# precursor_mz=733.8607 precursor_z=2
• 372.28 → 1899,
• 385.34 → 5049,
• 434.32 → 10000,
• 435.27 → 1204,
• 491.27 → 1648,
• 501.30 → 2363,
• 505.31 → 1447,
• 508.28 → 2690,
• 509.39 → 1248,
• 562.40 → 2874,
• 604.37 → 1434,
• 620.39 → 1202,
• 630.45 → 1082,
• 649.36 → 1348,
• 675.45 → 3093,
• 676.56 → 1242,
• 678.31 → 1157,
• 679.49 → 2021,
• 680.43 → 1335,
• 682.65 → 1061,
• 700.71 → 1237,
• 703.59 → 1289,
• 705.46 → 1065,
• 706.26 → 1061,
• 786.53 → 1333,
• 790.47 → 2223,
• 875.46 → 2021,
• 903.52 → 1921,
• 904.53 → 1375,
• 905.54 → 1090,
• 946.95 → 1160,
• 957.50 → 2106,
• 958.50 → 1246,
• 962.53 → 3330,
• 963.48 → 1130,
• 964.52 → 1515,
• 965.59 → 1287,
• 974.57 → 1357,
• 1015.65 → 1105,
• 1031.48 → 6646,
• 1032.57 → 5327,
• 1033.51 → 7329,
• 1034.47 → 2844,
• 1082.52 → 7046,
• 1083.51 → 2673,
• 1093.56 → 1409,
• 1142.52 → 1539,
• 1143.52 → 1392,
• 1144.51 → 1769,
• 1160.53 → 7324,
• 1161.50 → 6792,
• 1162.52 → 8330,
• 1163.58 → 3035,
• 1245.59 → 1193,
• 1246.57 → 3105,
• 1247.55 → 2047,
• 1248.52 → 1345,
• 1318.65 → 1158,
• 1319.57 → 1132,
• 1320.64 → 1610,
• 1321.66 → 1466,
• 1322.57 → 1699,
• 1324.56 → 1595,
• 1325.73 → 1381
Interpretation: (itraq8)-EASGSAC(cam)DLPR - very likely, 95%
Modified residues: an iTRAQ 8-plex tag on the N-terminus and carbamidomethylation on C7; Chemical formula: C52[13C]7H99N18[15N]O22S; Monoisotopic mass: 1465.7138 Da; Precursor error: -4.7 ppm; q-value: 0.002; Measured neutral mass: 1465.707 Da
Ion assignments: b(1) 434.32; y(10) 1033.51; b(8) 1082.52; y(3) 385.34; y(9) 962.53; y(10) isotope 1034.47; b(8) isotope 1083.51; y(8) 875.46; b(2) 505.31; b(4) 649.36; b(1) isotope 435.27; y(9) isotope 963.48

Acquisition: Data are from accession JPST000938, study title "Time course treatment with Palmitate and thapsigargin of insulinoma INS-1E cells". Sample from Rattus rattus. Sample details: material: INS-1E insulinoma cells; strain: INS-1E. Proteins were digested with trypsin. For these measurements the instrument was LTQ Orbitrap Velos and fragmentation was done by CID. Fragment masses are of low resolution, good to about 0.5 m/z.